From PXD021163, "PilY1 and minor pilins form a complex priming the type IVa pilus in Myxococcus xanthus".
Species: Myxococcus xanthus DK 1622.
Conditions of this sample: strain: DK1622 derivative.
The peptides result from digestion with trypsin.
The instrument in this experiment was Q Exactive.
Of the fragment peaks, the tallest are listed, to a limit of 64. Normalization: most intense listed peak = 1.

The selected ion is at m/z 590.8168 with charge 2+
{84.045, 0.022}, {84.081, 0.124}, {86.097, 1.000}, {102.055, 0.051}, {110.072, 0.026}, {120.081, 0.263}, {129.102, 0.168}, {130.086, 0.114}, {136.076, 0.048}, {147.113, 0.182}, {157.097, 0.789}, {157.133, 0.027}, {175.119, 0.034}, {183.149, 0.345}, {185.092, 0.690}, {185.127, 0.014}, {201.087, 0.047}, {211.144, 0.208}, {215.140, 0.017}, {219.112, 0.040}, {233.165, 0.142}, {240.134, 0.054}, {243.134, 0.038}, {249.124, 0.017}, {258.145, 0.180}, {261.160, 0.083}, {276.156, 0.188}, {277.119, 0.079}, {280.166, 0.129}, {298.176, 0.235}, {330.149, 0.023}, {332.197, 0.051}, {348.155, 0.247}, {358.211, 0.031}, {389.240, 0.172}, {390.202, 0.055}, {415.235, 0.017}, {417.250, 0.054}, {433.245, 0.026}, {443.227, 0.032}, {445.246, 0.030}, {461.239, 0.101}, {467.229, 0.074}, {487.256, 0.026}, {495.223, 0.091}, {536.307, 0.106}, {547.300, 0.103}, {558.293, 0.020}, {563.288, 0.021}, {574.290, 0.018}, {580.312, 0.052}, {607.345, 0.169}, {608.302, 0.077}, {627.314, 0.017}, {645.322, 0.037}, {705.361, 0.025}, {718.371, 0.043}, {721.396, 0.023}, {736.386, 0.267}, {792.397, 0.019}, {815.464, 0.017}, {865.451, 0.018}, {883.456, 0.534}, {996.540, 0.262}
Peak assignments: 147.113 -> y1 +K | 276.156 -> y2 +E | 389.240 -> y3 +I | 536.307 -> y4 +F | 607.345 -> y5 +A | 736.386 -> y6 +E | 883.456 -> y7 +F | 996.540 -> y8 +L | 547.300 -> y9^2 +P | 185.092 -> b2 +SP | 298.176 -> b3 +L | 445.246 -> b4 +F | 574.290 -> b5 +E | 645.322 -> b6 +A | 792.397 -> b7 +F | 129.102 -> y1-H2O | 130.086 -> y1-NH3 | 258.145 -> y2-H2O | 718.371 -> y6-H2O | 865.451 -> y7-H2O | 280.166 -> b3-H2O | 627.314 -> b6-H2O | 157.097 -> a2 | 417.250 -> a4 | 183.149 -> internal PL-CO | 201.087 -> internal EA | 211.144 -> internal PL | 215.140 -> internal IE-CO | 219.112 -> internal AF | 233.165 -> internal LF-CO | 243.134 -> internal IE | 249.124 -> internal FE-CO | 261.160 -> internal LF | 277.119 -> internal FE | 332.197 -> internal AFI | 348.155 -> internal FEA | 358.211 -> internal PLF | 390.202 -> internal LFE | 461.239 -> internal LFEA | 487.256 -> internal PLFE | 495.223 -> internal FEAF | 558.293 -> internal PLFEA | 705.361 -> internal PLFEAF | 84.045 -> Imm-E-H2O | 84.081 -> Imm-K-NH3 | 86.097 -> Imm-L/I | 102.055 -> Imm-E | 120.081 -> Imm-F
Assignment: SPLFEAFIEK (confidence 99%)
Formula: C57H85N11O16
Calculated mass: 1179.6176 Da
Precursor mass error: +1.2 ppm
Cleavages seen: 9 of 9
Species: Myxococcus xanthus
Residues whose order the peaks leave open: none